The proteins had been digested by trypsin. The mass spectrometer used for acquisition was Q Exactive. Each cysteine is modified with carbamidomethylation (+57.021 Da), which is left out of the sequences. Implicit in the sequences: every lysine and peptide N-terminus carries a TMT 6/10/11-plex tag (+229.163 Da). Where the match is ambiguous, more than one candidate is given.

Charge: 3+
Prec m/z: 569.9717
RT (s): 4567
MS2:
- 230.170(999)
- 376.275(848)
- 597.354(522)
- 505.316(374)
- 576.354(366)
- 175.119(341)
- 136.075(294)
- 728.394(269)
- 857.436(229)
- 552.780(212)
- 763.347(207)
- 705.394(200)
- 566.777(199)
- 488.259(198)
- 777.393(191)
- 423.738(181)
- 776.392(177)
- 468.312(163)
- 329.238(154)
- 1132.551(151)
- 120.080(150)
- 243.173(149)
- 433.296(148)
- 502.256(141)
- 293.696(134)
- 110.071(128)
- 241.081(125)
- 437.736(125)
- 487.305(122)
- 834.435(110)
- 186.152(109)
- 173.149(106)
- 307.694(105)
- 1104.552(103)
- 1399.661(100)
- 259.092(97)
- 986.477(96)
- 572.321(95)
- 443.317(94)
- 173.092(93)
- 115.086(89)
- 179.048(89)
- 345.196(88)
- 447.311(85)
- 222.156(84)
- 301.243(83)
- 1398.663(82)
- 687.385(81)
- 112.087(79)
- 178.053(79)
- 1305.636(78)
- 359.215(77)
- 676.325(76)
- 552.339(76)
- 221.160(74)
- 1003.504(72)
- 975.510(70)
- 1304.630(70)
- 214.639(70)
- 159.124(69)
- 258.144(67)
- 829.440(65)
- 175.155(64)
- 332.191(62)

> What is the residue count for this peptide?
It contains 10 residues.

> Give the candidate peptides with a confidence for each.
VREMEEEAEK - almost certain

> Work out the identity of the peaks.
230.170  cleaved tag
376.275  y1
597.354  b3-NH3
505.316  y2
576.354  y3
728.394  b4-NH3
857.436  b5-NH3
705.394  y4
566.777  b7^2
468.312  b2-NH3
329.238  b1
1132.551  b7
243.173  b2^2
502.256  b6^2
241.081  int(EE-H2O)
437.736  b5^2
487.305  y2-H2O
834.435  y5
307.694  b3^2
1104.552  a7
259.092  int(EE)
986.477  b6-NH3
301.243  a1
687.385  y4-H2O
112.087  immonium R-NH3
1003.504  b6
975.510  a6

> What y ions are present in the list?
y1, y2, y3, y4 and y5.

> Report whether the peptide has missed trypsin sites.
1: after R2.